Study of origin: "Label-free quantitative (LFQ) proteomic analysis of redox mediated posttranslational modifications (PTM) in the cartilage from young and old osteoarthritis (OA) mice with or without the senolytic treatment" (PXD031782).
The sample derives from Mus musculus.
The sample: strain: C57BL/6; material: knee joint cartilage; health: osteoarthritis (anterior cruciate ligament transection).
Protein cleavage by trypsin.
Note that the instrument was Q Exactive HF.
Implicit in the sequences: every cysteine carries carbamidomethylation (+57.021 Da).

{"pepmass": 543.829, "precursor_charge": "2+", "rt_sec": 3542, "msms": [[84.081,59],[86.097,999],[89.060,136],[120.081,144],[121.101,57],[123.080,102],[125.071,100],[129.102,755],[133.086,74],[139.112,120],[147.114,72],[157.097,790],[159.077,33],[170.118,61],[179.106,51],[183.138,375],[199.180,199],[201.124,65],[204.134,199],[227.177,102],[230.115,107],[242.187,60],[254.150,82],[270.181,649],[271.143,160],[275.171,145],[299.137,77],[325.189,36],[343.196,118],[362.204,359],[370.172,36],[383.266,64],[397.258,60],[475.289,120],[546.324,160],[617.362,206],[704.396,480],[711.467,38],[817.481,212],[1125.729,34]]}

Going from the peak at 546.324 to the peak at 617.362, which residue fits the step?
Subtraction gives 71.038, which matches the residue mass of alanine (A) (71.037).

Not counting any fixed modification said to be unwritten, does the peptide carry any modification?
Yes, this peptide carries carbamylation on the N-terminus.

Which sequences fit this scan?
[+43.0058]-LLLSAALSAGK (90%)

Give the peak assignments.
* 147.11 = y1
* 204.13 = y2
* 275.17 = y3
* 362.20 = y4
* 475.29 = y5
* 546.32 = y6
* 617.36 = y7
* 704.40 = y8
* 817.48 = y9
* 157.10 = b1
* 270.18 = b2
* 383.27 = b3
* 129.10 = a1
* 242.19 = a2
* 159.08 = int SA
* 199.18 = int LL-28
* 201.12 = int LS
* 227.18 = int LL
* 230.12 = int SAA
* 343.20 = int LSAA
* 84.08 = immonium K-17
* 86.10 = immonium L/I